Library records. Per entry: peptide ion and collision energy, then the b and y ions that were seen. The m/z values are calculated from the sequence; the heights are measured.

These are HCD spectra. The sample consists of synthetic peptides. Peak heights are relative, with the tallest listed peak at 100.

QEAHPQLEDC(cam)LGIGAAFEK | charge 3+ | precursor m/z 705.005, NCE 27
147.11|11% y1,276.16|7% y2,329.15|2% b3,346.16|3% b6 2+,
368.21|3% y7 2+,423.22|9% y3,453.26|2% y9 2+,466.20|5% b4,
467.22|5% b8 2+,494.26|9% y4,524.74|7% b9 2+,565.30|7% y5,
604.75|18% b10 2+,622.32|78% y6,661.30|5% b11 2+,689.81|10% b12 2+,
691.32|5% b6,735.40|18% y7,792.43|100% y8,804.40|5% b7,
824.41|6% y15 2+,905.51|21% y9,928.45|4% y17 2+,933.44|8% b8,
1048.47|10% b9,1065.54|8% y10,1180.57|6% y11,1321.58|4% b11,
1378.61|6% b12

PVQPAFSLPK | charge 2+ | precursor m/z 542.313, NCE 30
147.11|41% y1,197.13|54% b2,244.17|54% y2,325.19|80% b3,
444.28|8% y4,493.28|10% b5,662.39|12% y6,759.44|100% y7,
840.46|11% b8,887.50|37% y8

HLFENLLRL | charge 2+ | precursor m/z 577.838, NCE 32
132.10|1% y1,251.15|50% b2,288.20|2% y2,398.22|3% b3,
401.29|2% y3,452.77|1% y7 2+,512.29|5% b8 2+,514.37|2% y4,
527.26|2% b4,628.41|9% y5,641.30|2% b5,754.39|3% b6,
757.46|14% y6,867.47|1% b7,904.53|100% y7,1017.61|37% y8

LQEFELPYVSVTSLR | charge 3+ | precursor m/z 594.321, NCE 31
175.12|19% y1,242.15|15% b2,288.20|3% y2,371.19|6% b3,
476.28|59% y4,511.29|7% y9 2+,518.26|4% b4,567.83|3% y10 2+,
575.35|24% y5,647.30|14% b5,662.38|100% y6,760.39|30% b6,
761.45|28% y7,857.44|10% b7,924.51|11% y8,1020.50|10% b8,
1021.57|18% y9

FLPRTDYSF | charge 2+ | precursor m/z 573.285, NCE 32
166.09|26% y1,253.12|11% y2,261.16|7% b2,443.21|1% y7 2+,
514.31|1% b4,730.39|16% b6,788.36|1% y6,885.41|100% y7,
893.45|12% b7,980.48|11% b8,998.49|3% y8

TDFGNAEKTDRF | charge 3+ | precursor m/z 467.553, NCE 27
166.09|1% y1,217.08|18% b2,322.19|3% y2,333.68|1% y5 2+,
364.15|1% b3,398.20|1% y6 2+,433.72|2% y7 2+,437.21|2% y3,
482.72|1% b9 2+,490.74|6% y8 2+,519.25|38% y9 2+,535.21|1% b5,
538.26|8% y4,592.79|100% y10 2+,606.25|1% b6,650.30|41% y11 2+,
666.36|6% y5,795.40|5% y6,863.39|1% b8,866.44|3% y7,
964.44|1% b9,980.48|1% y8,1037.50|1% y9

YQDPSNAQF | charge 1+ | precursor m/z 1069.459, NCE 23
292.13|2% b2,294.14|2% y2,407.16|4% b3,479.22|2% y4,
504.21|1% b4,566.26|1% y5,591.24|6% b5,663.31|100% y6,
705.28|25% b6,776.32|86% b7,778.34|57% y7,904.38|84% b8,
906.40|2% y8